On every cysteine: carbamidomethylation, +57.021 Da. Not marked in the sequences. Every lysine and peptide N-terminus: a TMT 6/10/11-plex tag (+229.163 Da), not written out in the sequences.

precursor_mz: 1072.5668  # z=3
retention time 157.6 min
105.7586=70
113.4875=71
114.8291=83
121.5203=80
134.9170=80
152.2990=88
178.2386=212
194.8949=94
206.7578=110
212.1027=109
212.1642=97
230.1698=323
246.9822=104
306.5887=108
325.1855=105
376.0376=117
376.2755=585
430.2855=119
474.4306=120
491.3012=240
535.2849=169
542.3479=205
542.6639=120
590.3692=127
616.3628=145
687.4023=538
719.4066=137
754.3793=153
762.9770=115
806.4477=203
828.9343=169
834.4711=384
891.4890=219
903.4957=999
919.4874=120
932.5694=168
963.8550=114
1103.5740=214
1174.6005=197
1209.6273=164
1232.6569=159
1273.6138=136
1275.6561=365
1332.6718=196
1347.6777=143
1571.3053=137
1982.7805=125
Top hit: SIWAFGPDATGPNILVDDTLPSEVDK (0.99)
Modified residues: only the fixed ones
Bonds covered: 17 of 25
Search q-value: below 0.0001
Protein match: 116 kDa U5 small nuclear ribonucleoprotein component (EFTUD2, A0ABI7WSW4)
Location: 740-765
Precursor neutral mass: 3214.679 Da
Identified fragments: 212.1027 int PN; 230.1698 cleaved tag; 325.1855 int PNI; 376.2755 y1; 430.2855 b2; 491.3012 y2; 590.3692 y3; 616.3628 b3; 687.4023 b4; 719.4066 y4; 806.4477 y5; 834.4711 b5; 891.4890 b6; 903.4957 y6; 1103.5740 b8; 1174.6005 b9; 1232.6569 y9; 1275.6561 b10; 1332.6718 b11; 1347.6777 y10

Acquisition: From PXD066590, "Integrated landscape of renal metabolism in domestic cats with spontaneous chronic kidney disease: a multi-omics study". Biological source: Felis catus. The digest was prepared with trypsin. Tandem mass spectra were obtained on Orbitrap Fusion Lumos.